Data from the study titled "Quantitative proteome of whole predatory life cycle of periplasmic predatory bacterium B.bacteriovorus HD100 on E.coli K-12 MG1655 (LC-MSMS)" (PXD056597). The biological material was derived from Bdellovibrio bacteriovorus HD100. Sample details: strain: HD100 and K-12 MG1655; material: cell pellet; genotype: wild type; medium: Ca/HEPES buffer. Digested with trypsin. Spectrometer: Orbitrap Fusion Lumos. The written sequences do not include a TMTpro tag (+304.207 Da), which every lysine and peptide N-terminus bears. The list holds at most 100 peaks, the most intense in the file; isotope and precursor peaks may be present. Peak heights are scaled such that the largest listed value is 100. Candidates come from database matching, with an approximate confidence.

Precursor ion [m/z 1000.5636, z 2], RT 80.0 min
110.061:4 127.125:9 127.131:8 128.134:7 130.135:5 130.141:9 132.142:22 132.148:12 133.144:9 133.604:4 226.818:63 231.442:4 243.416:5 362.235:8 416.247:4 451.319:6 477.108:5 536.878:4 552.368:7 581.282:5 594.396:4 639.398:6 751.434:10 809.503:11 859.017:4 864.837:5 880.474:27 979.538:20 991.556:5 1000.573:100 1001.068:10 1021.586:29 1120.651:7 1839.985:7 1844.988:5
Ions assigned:
ion	m/z
y1 +K	451.32
y2 +T	552.37
y3 +S	639.40
y5 +GL	809.50
y7 +PD	1021.59
y8 +V	1120.65
b1 +G	362.24
b4 +IFE	751.43
b5 +E	880.47
b6 +V	979.54
a3	594.40
parent-H2O 2+	991.56
reporter	127.13
reporter	127.13
reporter	128.13
reporter	130.14
reporter	130.14
reporter	132.14
reporter	132.15
reporter	133.14
First choice: GIFEEVPDGLSTK
Confidence: 0.99
Share of listed intensity explained: 49%; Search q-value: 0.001; Protein's organism: Bdellovibrio bacteriovorus; Precursor neutral mass: 1999.113 Da; Order not fixed by the main ion series: I2-E4, P7-D8, G9-L10